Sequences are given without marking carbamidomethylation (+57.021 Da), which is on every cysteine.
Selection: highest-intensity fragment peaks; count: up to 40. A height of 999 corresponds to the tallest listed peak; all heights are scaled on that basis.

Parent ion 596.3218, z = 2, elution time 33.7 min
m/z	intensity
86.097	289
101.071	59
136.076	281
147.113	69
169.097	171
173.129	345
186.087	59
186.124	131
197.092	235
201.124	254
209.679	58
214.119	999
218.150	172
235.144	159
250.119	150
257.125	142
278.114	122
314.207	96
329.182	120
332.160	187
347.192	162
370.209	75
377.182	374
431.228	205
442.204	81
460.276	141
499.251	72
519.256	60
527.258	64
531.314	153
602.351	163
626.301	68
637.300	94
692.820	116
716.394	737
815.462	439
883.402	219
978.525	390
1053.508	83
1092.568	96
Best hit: VNYVNAAIEAK (prob. 99%)
Modified residues: none; Theoretical neutral mass: 1190.6295 Da; Error: -0.4 ppm; Share of listed intensity explained: 73%; Backbone bonds with an ion: 10 of 10; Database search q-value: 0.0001; Measured neutral mass: 1190.629 Da
Peak annotations: 147.11 [y1]; 218.15 [y2]; 347.19 [y3]; 460.28 [y4]; 531.31 [y5]; 602.35 [y6]; 716.39 [y7]; 815.46 [y8]; 978.53 [y9]; 1092.57 [y10]; 214.12 [b2]; 377.18 [b3]; 201.12 [y2-NH3]; 329.18 [y3-H2O]; 197.09 [b2-NH3]; 186.12 [a2]; 186.09 [internal NA]; 250.12 [internal NY-CO]; 257.13 [internal NAA]; 278.11 [internal NY]; 370.21 [internal NAAI]; 86.10 [L/I immonium]; 136.08 [Y immonium]

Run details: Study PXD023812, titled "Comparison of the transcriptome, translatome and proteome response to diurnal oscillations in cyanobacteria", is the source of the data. Species sampled: Synechocystis sp. PCC 6803 substr. GT-I. Bead-beating lysis in 8 M urea/TEAB, DTT/CAA reduction-alkylation, Lys-C then trypsin digestion, C18 Sep-Pak cleanup; nanoLC on 50 cm C18 column, 90 min gradient, Q Exactive HF data-dependent Top 8 acquisition. Sample details: strain: PCC 6803 substrain GT-I; material: cells; medium: BG-11; setting: turbidostat photobioreactor, artificial day-night light regime, 7% CO2. The enzyme used for digestion was trypsin. Spectra were recorded on Q Exactive HF using HCD fragmentation.